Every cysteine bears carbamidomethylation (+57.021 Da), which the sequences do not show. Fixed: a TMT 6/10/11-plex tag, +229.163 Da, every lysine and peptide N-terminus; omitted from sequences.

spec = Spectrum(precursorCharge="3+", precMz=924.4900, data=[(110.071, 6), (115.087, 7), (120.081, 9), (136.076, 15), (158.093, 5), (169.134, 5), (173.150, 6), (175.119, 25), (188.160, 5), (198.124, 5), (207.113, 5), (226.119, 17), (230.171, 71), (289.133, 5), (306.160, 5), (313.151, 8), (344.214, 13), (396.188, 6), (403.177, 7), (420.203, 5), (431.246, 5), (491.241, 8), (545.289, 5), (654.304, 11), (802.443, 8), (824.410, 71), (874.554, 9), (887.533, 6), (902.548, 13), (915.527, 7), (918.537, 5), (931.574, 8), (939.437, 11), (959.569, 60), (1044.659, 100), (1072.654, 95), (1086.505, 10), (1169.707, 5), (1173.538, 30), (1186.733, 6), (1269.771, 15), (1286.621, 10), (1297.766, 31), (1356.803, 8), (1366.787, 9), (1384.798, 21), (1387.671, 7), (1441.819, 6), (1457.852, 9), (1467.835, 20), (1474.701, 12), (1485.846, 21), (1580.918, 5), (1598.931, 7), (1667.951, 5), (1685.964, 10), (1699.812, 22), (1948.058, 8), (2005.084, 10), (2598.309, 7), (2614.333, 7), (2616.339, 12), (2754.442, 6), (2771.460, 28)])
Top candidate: NSNKGLPQSTISFDGIYANMR
Posterior probability: 99%
Chemical formula: C115[13C]8H197N31[15N]2O37S | Calculated mass: 2770.4478 Da | Explained intensity: 89% | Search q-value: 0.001 | Source protein: Ataxin-2 (ATXN2, Q99700) | Location: 247-267 | Precursor neutral mass: 2770.448 Da | Order not shown by the fragments: none
Ion assignments: 175.119 y1, 306.160 y2, 420.203 y3, 491.241 y4, 654.304 y5, 824.410 y7, 939.437 y8, 1086.505 y9, 1173.538 y10, 1286.621 y11, 1387.671 y12, 1474.701 y13, 1699.812 y15, 344.214 b1, 431.246 b2, 545.289 b3, 902.548 b4, 959.569 b5, 1072.654 b6, 1169.707 b7, 1297.766 b8, 1384.798 b9, 1485.846 b10, 1598.931 b11, 1685.964 b12, 1948.058 b14, 2005.084 b15, 158.093 y1-NH3, 289.133 y2-NH3, 403.177 y3-NH3, 1366.787 b9-H2O, 1467.835 b10-H2O, 1580.918 b11-H2O, 1667.951 b12-H2O, 874.554 a4, 931.574 a5, 1044.659 a6, 1269.771 a8, 1356.803 a9, 1457.852 a10, 2771.460 parent, 198.124 PQ-CO internal, 226.119 PQ internal, 313.151 PQS internal, 120.081 immonium F, 136.076 immonium Y, 230.171 tag ion

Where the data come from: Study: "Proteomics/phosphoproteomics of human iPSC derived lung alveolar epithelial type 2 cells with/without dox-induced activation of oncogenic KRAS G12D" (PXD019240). Organism of origin: Homo sapiens. The proteins were cleaved with trypsin. Spectra were acquired on Q Exactive HF-X. Where isotope peaks gave a fragment's charge, it was converted to its singly charged m/z.